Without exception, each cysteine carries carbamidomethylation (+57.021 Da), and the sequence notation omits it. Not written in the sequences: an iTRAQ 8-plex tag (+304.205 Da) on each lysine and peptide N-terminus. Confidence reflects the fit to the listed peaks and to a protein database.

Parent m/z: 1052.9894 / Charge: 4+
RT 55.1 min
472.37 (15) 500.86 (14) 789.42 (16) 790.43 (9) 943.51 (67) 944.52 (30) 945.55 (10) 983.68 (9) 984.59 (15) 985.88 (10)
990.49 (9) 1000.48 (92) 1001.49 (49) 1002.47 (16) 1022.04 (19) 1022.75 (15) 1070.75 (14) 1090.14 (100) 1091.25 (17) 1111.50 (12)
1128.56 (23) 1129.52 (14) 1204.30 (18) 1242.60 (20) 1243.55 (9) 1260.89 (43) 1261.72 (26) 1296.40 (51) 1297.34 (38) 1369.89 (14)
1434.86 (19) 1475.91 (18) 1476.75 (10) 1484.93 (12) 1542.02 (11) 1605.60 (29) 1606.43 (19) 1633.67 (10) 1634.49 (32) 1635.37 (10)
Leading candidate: FSDSGVESEPSSFATHPNPEIAFETLQGPGPCNNER
Estimated confidence: 0.90
Modifications: only the fixed ones
Molecular formula: C174[13C]7H270N49[15N]O64S
Calculated mass: 4207.9336 Da
Precursor error: -1.2 ppm
Matched intensity: 59%
Backbone bonds with an ion: 10 of 35
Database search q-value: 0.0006
Residues the ladder does not order: F1-E9, P10-E20, E24-T25, P29-G30, P31-R36
Fragment ions: y6 (789.42) | y8 (943.51) | y8(2+) (472.37) | y9 (1000.48) | y9(2+) (500.86) | y10 (1128.56) | b9 (1242.60) | b20(2+) (1204.30) | b21(2+) (1260.89) | b22(2+) (1296.40) | b23(2+) (1369.89) | b25(2+) (1484.93) | b27(2+) (1605.60) | b28(2+) (1633.67) | y10-NH3 or y20-H2O(2+) (1111.50) | b25-H2O(2+) or y27-NH3(2+) (1475.91) | y6 isotope (790.43) | y8 isotope (944.52) | y9 isotope (1001.49) | y10 isotope (1129.52) | b9 isotope (1243.55)

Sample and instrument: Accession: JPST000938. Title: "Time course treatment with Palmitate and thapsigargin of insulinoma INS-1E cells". The sample originates from Rattus rattus. Sample details: material: INS-1E insulinoma cells; strain: INS-1E. Digestion enzyme: trypsin. Acquired on LTQ Orbitrap Velos with CID. The fragment scans are low resolution (about ±0.5 m/z).